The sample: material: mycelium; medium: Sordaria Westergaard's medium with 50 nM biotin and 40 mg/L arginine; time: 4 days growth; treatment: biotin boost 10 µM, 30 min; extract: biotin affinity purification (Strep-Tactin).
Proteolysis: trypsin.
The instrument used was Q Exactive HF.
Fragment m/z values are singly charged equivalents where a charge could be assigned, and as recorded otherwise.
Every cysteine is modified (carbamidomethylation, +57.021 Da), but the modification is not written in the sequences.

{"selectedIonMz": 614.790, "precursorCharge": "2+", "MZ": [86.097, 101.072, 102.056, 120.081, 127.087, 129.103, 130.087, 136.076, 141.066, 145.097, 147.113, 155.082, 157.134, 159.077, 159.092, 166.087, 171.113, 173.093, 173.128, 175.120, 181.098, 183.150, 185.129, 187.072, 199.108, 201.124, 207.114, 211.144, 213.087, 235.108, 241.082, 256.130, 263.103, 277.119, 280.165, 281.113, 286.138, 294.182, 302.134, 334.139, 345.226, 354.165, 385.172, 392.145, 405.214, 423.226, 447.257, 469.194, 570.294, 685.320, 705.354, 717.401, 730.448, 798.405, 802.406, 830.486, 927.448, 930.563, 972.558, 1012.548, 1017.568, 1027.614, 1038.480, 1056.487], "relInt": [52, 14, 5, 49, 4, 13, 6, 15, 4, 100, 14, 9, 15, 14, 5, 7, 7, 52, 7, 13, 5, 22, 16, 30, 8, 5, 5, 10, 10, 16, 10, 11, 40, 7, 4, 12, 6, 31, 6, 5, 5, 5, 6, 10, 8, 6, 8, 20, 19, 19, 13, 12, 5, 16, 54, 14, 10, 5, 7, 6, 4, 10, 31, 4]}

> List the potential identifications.
TAT[+27.9949]EIDFEFK (confidence 90%)

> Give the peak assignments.
immonium L/I 86.097, immonium E 102.056, immonium F 120.081, y1-H2O+ 129.103, y1-NH3+ 130.087, a2+ 145.097, y1+ 147.113, b2-H2O+ 155.082, b2+ 173.093, internal DF-CO 235.108, internal DF 263.103, internal FE 277.119, y2+ 294.182, b3+ 302.134, internal DFE 392.145, y3-H2O+ 405.214, y3+ 423.226, y4+ 570.294, y5+ 685.320, y6+ 798.405, y7+ 927.448, y8-H2O+ 1038.480, y8+ 1056.487

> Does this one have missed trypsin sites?
Zero.